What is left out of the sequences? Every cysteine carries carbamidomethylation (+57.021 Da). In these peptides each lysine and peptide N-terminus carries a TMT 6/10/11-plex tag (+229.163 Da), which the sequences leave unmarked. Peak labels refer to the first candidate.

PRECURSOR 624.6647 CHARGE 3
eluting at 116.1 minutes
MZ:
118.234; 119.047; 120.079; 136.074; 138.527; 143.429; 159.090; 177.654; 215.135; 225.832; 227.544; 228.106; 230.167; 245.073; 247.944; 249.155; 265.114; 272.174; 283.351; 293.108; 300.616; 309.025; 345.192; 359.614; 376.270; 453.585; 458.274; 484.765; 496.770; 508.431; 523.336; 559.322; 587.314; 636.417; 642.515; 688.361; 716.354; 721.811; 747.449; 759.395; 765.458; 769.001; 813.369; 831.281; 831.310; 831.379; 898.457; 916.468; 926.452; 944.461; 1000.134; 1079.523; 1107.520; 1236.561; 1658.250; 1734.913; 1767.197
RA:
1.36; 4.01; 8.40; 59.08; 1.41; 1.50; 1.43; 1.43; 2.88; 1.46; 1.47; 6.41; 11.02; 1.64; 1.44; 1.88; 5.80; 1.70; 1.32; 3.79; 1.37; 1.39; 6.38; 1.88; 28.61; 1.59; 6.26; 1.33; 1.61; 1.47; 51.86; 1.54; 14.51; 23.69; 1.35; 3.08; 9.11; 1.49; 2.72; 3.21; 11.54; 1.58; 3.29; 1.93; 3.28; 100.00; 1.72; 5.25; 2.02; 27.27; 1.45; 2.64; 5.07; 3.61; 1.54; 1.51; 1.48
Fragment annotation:
y(1): 376.27
y(2): 523.34
y(3): 636.42
y(4): 765.46
b(1): 345.19
b(2): 458.27
b(3): 587.31
b(4): 716.35
b(5): 831.38
b(6): 944.46
b(7): 1107.52
b(8): 1236.56
y(4)-H2O: 747.45
b(5)-H2O: 813.37
b(6)-H2O: 926.45
a(3): 559.32
a(4): 688.36
a(6): 916.47
a(7): 1079.52
int ED: 245.07
int YE-CO: 265.11
int YE: 293.11
Imm-F: 120.08
Imm-Y: 136.07
whole tag: 230.17
Assignment: DLEEDLYELFK
Confidence in the match: 99%
Also possible: none
Modified residues: only the fixed ones
Elemental formula: C81[13C]8H136N14[15N]2O27
Theoretical neutral mass: 1870.9970 Da
Precursor mass error: -13.2 ppm
Share of listed intensity explained: 87%
Backbone bonds with an ion: 10 of 10
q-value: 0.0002
From protein: Phosphatidylinositol 4-kinase type 2-alpha (Pi4k2a, Q2TBE6)
Location: 396-406
Protein's organism: Mus musculus
Observed mass: 1870.972 Da

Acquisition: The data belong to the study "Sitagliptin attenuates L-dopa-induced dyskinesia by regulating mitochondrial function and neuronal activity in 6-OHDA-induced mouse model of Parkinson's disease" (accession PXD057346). This one is from Mus musculus. Sample details: run type: fraction series; material: striatum; mixed conditions: vehicle + L-dopa and sitagliptin + L-dopa; fraction: fraction 11. Cleaved with trypsin. Peptides were fragmented with HCD and the spectra were recorded on Orbitrap Exploris 240.